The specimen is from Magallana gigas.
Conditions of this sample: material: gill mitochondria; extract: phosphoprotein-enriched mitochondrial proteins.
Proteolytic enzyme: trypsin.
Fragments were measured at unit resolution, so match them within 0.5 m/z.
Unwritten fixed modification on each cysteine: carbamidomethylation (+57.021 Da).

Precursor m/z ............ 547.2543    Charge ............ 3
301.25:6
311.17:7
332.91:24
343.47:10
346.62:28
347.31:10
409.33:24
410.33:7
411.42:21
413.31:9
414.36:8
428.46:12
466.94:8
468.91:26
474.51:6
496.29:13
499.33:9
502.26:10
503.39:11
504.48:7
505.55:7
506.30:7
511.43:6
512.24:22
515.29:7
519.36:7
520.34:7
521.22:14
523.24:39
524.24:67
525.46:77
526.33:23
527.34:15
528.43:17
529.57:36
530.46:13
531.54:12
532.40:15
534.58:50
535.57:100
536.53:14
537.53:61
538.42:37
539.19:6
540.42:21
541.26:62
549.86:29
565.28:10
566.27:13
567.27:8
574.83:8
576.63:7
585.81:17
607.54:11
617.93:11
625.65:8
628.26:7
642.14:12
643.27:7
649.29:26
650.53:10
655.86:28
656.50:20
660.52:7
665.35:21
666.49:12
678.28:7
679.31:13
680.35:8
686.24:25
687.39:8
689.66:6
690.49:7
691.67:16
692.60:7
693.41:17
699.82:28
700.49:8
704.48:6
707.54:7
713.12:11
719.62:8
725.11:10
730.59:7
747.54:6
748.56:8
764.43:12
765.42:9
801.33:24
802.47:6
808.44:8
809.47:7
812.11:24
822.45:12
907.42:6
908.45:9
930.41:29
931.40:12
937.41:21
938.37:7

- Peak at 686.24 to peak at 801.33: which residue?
  The observed gap, 115.09, agrees with the residue mass of aspartate (D), 115.03.

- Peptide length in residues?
  The peptide is 13 residues long.

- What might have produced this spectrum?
  QLYHPAEDYNSFR [99%]

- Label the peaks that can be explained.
  y3 at 409.33, y3 iso1 at 410.33, y4 at 523.24, b4-H2O at 524.24, prec-H2O^3 at 541.26, y9^2 at 549.86, y5 at 686.24, y5 iso1 at 687.39, y11^2 at 699.82, y6 at 801.33, y6 iso1 at 802.47, y7 at 930.41, y7 iso1 at 931.40

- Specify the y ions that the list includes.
  y3, y4, y5, y6, y7, y9 and y11.